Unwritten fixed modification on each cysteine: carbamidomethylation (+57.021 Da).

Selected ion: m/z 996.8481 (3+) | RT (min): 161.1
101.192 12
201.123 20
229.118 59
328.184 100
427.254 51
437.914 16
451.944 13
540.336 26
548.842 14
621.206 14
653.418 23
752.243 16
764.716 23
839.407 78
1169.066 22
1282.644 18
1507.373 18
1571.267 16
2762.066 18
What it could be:
#1 DLVVLLFETALLSSGFSLEDPQTHSNR | weak
Precursor neutral mass: 2987.522 Da
Fragment assignments:
  201.12 a2
  229.12 b2
  328.18 b3
  427.25 b4
  540.34 b5
  653.42 b6
  839.41 y7

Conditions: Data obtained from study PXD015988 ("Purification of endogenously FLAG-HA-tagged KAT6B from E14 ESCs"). The origin of the sample is Mus musculus. Sample details: strain: E14 embryonic stem cells; material: nuclear extract; genotype: endogenous N-terminal FLAG-HA-tagged Kat6b; treatment: FLAG affinity purification, bait KAT6B; extract: anti-FLAG pull-down eluate, in-gel trypsin digest. Proteins were digested with trypsin. Spectra from Orbitrap Fusion Lumos, fragmentation method HCD.